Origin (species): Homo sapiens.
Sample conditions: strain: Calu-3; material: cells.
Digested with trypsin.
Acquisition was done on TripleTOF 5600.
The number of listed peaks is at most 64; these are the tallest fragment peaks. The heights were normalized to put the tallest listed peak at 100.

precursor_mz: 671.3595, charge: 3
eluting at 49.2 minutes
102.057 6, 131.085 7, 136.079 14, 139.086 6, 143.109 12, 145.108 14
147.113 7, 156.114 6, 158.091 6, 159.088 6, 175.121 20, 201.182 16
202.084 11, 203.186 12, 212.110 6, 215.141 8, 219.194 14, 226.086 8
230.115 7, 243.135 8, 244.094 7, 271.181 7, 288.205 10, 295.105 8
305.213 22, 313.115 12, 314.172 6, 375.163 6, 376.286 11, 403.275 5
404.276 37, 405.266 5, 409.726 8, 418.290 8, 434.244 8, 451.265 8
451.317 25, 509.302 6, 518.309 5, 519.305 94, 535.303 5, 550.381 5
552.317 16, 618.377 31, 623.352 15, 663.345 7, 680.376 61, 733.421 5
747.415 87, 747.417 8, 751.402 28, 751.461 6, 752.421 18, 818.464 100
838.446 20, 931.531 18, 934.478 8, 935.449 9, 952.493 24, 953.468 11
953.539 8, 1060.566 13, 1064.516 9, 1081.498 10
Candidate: [+304.2054]-VDVEALENSAGATYIR
P(correct): 0.99
Formula: C80[13C]7H142N23[15N]O30
Theoretical neutral mass: 2011.0529 Da
Mass error: +1.9 ppm
Share of listed intensity explained: 64%
Cleavages seen: 15 of 15
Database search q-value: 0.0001
Source protein: Signal recognition particle subunit SRP72 (SRP72, O76094)
Location: 516-531
What each peak is: 136.079 (immonium Y), 158.091 (y1-NH3), 175.121 (y1), 202.084 (internal-NS), 215.141 (internal-LE-CO), 230.115 (internal-GAT), 243.135 (internal-LE), 244.094 (internal-EN), 271.181 (y2-NH3), 288.205 (y2), 305.213 (intact tag), 314.172 (internal-EAL), 376.286 (a1), 404.276 (b1), 434.244 (y3-NH3), 451.265 (y3), 519.305 (b2), 552.317 (y4), 618.377 (b3), 623.352 (y5), 663.345 (y6-NH3), 680.376 (y6), 747.417 (b4), 751.402 (y7), 818.464 (b5), 838.446 (y8), 931.531 (b6), 934.478 (y9-H2O), 935.449 (y9-NH3), 952.493 (y9), 1060.566 (b7), 1064.516 (y10-NH3)